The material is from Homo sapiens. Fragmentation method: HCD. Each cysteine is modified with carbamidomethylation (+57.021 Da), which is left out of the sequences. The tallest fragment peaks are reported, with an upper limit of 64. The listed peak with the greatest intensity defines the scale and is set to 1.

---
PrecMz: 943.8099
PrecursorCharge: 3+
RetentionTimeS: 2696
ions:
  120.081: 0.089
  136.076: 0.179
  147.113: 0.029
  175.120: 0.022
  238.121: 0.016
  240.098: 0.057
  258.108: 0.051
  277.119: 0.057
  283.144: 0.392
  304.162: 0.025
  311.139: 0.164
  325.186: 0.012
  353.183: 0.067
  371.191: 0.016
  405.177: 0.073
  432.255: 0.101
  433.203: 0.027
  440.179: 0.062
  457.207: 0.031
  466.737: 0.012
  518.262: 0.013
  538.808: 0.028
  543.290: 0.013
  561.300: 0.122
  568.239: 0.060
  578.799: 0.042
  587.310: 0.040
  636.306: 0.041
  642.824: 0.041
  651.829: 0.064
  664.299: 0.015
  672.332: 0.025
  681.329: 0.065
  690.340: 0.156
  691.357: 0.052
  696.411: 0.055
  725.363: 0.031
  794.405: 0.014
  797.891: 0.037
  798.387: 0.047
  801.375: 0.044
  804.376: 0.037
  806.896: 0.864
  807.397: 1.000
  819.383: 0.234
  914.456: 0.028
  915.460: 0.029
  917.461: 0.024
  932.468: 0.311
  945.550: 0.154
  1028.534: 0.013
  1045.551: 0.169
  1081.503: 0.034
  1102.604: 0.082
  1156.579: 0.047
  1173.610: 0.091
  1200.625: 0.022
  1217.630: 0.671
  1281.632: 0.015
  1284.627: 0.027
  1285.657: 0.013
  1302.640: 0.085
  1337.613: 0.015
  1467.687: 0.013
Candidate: [Acetyl]-PSHERAGGNLRYFEQLLEEEREK - probable, 90%
Modified residues: acetylation on the N-terminus
Molecular formula: C122H189N37O41
Calculated monoisotopic mass: 2828.3842 Da
Precursor mass error: +8.4 ppm
Bond coverage: 11 of 22
Protein: Prolyl 4-hydroxylase subunit alpha-2 (P4HA2, O15460)
Location: 238-260
Labelled peaks: 120.081 Imm-F, 136.076 Imm-Y, 147.113 y1, 240.098 int EQ-H2O, 258.108 int EQ, 277.119 int FE, 283.144 int YF-CO, 311.139 int YF, 353.183 int EQL-H2O, 371.191 int EQL, 405.177 int FEQ, 432.255 y3, 440.179 int YFE, 466.737 y7++, 518.262 int FEQL, 543.290 y4-H2O, 561.300 y4, 568.239 int YFEQ, 578.799 y9-NH3++, 587.310 y9++, 642.824 y10-H2O++, 651.829 y10++, 672.332 y5-H2O, 690.340 y5, 725.363 y11++, 797.891 y12-H2O++, 798.387 y12-NH3++, 801.375 y6-H2O, 806.896 y12++, 807.397 y12++ iso1, 819.383 y6, 914.456 y7-H2O, 915.460 y7-H2O iso1, 932.468 y7, 1028.534 y8-NH3, 1045.551 y8, 1156.579 y9-NH3, 1173.610 y9